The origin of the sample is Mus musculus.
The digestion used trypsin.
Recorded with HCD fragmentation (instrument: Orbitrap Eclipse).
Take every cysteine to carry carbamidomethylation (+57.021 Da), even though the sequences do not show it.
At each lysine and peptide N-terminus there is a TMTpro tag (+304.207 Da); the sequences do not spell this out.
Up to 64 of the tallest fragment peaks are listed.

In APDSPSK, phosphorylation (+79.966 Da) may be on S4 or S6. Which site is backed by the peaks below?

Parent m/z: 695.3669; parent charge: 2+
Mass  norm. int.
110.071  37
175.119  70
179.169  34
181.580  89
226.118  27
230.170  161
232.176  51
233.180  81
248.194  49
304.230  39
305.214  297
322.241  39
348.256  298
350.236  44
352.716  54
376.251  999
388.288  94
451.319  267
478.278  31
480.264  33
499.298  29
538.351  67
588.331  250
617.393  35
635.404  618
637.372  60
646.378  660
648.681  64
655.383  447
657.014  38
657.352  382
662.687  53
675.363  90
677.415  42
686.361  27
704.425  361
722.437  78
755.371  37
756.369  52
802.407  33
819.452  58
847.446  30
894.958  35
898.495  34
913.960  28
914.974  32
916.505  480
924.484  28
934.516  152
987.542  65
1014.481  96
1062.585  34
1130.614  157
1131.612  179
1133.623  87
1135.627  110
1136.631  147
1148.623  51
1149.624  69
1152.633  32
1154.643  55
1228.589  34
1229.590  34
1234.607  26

The peptide is APDS[Phospho]PSK, with the modification on S4. Supporting ion data: y2 at 538.351 and y3 at 635.404. Fit: S4, not S6.

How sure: secure
Peak assignments: 305.214 is intact tag; 348.256 is a1; 352.716 is y4-98^2; 376.251 is b1; 451.319 is y1; 538.351 is y2; 588.331 is b3; 617.393 is y3-18; 635.404 is y3; 646.378 is parent-98^2; 657.352 is b4-98; 686.361 is parent-18^2; 704.425 is y4-98; 802.407 is y4; 819.452 is y5-98; 916.505 is y6-98; 1014.481 is y6